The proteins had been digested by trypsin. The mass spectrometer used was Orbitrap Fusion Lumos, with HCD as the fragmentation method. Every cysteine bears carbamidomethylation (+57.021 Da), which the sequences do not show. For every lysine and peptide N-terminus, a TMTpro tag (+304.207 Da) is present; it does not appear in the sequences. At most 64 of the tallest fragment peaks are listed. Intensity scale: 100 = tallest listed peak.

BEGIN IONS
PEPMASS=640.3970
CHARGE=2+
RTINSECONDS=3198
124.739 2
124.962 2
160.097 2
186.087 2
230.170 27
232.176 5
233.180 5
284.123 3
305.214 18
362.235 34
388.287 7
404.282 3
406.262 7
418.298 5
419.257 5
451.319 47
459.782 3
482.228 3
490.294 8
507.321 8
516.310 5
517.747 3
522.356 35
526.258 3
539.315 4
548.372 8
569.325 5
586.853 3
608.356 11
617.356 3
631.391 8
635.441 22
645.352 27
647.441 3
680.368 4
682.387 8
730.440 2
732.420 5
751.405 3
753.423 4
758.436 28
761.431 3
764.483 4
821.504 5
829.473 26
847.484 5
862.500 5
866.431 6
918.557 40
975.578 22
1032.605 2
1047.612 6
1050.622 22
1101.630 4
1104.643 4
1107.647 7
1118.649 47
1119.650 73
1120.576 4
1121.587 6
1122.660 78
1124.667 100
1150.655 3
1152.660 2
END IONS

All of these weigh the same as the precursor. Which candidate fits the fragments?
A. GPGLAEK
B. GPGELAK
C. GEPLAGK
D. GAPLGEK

(B)
Matched b and y ions: 8 for A, 12 for B, 5 for C and 5 for D.

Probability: 99%
Matched peaks:
int(PGE) 284.123
tag ion 305.214
b1 362.235
y1 451.319
y6(2+) 459.782
b3 516.310
y2 522.356
a4 617.356
precursor-18(2+) 631.391
y3 635.441
b4 645.352
a5 730.440
b5 758.436
y4 764.483
y5 821.504
b6 829.473
y6 918.557